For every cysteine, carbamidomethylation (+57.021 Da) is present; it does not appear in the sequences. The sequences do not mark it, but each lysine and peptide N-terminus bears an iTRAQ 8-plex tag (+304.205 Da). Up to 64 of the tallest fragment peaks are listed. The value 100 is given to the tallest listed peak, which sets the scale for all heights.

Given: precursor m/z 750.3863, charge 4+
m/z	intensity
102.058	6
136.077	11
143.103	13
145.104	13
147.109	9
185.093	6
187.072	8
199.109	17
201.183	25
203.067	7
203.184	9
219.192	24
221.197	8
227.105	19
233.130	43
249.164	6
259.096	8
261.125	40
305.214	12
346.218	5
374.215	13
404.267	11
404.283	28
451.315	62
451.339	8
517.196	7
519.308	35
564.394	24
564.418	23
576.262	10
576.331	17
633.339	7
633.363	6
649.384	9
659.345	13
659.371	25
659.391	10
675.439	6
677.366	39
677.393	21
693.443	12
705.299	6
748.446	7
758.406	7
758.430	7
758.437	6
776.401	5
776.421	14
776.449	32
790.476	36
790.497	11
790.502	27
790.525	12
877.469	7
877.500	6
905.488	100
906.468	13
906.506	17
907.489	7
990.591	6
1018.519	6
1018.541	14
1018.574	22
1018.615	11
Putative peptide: VDGTVEIPYISDENAGEDPELK
Conf.: 99%
Formula: C117[13C]14H208N30[15N]2O47
Calculated mass: 2997.5280 Da
Precursor error: -4.0 ppm
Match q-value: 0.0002
Protein's organism: Arachis hypogaea
Fragment matches:
y1: 451.315
y2: 564.394
y3: 693.443
y4: 790.497
b1: 404.283
b2: 519.308
b3: 576.331
b4: 677.366
b5: 776.449
b6: 905.488
b7: 1018.574
y3-H2O: 675.439
b4-H2O: 659.371
b5-H2O: 758.437
a4: 649.384
a5: 748.446
int. GE: 187.072
int. SD: 203.067
int. PY-CO: 233.130
int. PY: 261.125
int. PYISD: 576.262
immonium Y: 136.077
cleaved tag: 305.214

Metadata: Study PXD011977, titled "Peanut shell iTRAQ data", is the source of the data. Derived from Arachis hypogaea. Conditions of this sample: run type: fraction series; material: shell; extract: high-pH reversed-phase peptide fraction; itraq channels: mixed treatment conditions. For digestion, trypsin was used. Mass spectrometer used: TripleTOF 5600.